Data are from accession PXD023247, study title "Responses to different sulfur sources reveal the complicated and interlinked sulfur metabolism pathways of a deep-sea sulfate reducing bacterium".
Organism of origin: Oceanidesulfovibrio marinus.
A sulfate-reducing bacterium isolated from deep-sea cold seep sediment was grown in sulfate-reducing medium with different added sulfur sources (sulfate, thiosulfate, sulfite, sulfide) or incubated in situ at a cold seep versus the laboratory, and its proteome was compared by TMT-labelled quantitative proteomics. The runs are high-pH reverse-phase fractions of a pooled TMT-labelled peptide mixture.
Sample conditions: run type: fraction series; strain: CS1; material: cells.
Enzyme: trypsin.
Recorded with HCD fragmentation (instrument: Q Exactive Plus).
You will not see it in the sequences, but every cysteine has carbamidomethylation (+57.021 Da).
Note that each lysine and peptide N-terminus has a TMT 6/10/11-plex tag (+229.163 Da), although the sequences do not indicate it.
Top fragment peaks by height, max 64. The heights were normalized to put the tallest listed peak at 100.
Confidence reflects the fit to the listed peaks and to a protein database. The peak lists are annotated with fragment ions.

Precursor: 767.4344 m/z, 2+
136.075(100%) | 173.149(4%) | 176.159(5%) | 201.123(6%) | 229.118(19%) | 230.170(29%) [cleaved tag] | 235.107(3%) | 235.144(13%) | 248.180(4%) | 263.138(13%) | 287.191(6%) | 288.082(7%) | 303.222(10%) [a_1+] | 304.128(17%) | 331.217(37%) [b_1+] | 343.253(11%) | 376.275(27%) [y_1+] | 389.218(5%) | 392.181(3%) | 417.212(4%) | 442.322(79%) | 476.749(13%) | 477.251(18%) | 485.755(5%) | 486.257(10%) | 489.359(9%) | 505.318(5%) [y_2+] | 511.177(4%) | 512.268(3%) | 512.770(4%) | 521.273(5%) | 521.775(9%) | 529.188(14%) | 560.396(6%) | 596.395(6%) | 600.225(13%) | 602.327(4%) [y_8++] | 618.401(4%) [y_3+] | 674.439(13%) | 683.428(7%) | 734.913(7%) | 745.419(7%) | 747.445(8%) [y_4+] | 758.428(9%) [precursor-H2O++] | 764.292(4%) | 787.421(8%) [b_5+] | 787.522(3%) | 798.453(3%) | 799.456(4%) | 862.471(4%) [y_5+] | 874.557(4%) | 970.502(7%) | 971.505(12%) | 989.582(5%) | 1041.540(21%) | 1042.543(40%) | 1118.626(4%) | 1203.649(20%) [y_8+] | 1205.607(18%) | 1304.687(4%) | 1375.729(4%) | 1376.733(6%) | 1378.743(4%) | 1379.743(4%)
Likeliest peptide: TPMLDELEK
Assignment confidence: 99%
Modified residues: only the fixed ones | Molecular formula: C62[13C]8H118N12[15N]2O21S | Calculated monoisotopic mass: 1532.8526 Da | Bond coverage: 6 of 8 | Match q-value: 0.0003 | Precursor neutral mass: 1532.854 Da | Termini: one end was not made by the enzyme